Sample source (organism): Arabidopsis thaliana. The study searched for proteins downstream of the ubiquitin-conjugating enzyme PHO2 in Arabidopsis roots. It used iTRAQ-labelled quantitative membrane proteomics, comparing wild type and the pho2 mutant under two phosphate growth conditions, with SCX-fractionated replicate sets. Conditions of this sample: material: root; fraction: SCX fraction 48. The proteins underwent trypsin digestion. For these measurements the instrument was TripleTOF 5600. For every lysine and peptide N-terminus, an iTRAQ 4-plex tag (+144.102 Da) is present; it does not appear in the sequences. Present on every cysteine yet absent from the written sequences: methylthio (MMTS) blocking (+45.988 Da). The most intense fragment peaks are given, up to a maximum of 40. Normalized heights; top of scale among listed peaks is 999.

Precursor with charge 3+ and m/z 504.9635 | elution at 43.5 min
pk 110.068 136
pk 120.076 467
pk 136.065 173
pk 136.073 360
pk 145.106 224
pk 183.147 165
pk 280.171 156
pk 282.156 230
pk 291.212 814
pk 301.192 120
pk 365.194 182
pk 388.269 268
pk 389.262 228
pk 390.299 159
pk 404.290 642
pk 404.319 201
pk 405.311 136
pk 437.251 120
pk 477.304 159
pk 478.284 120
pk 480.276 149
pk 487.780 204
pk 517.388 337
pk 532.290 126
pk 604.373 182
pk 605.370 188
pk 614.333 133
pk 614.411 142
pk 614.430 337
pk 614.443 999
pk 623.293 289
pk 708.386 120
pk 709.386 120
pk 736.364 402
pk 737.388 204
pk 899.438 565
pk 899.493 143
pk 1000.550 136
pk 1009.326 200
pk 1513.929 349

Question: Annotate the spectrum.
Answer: immonium Y = 136.073 | y1+ = 291.212 | y2+ = 404.290 | y3+ = 517.388 | y4+ = 614.430 | b4+ = 623.293 | b5+ = 736.364 | b6+ = 899.438

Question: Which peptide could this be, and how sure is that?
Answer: HPDELYPLLK
Match probability: 99%
Lower-ranked matches: none

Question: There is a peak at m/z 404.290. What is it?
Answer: m/z 404.290 is due to y2+, that is, the last 2 residues (LK), charge 1+.

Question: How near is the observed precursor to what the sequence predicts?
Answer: Calc. m/z 504.9603, error +6.3 ppm.

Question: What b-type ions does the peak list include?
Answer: b4, b5 and b6.